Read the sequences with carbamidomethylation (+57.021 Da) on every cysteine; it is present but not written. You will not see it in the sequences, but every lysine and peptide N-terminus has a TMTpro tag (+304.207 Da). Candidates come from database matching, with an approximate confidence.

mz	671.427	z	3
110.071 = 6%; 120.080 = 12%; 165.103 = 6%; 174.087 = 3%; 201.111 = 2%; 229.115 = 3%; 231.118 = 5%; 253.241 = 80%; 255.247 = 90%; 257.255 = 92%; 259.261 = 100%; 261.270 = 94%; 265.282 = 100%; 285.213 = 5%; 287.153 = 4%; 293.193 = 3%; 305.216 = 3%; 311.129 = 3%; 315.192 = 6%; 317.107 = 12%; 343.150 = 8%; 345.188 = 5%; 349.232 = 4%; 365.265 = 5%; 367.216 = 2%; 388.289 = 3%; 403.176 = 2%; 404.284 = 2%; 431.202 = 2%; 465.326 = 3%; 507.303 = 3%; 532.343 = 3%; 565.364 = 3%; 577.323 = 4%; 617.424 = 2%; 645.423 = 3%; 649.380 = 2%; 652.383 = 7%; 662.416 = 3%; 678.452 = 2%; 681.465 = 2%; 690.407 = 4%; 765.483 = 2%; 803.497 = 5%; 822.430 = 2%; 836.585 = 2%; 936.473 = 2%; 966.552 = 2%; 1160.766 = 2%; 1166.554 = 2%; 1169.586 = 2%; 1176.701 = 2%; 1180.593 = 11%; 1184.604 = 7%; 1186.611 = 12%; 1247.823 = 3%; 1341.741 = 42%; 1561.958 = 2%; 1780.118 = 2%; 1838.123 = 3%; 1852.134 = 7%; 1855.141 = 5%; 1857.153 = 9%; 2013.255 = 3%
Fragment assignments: 565.364 = y2; 305.216 = intact tag; 1160.766 = b5; 404.284 = b1; 1561.958 = b9; 1176.701 = y8; 836.585 = b2; 966.552 = y6; 765.483 = y4
Likeliest peptide: VKPLNSLSNK
Confidence: 90%
Theoretical neutral mass: 2011.2611 Da
Explained intensity: 2%
Bonds covered: 7 of 9
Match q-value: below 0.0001
Measured neutral mass: 2011.259 Da

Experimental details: The sample analysed here came from Cricetulus griseus. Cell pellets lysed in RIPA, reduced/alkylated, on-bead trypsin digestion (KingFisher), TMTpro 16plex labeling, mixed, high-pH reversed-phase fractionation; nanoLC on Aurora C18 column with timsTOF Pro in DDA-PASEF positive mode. Recorded for this sample: run type: fraction series; strain: CHO-K1 GS; material: cells; extract: tryptic peptides, high pH reversed-phase fraction; fraction: fraction 4. The protease used was trypsin. What were the spectra measured on? timsTOF Pro.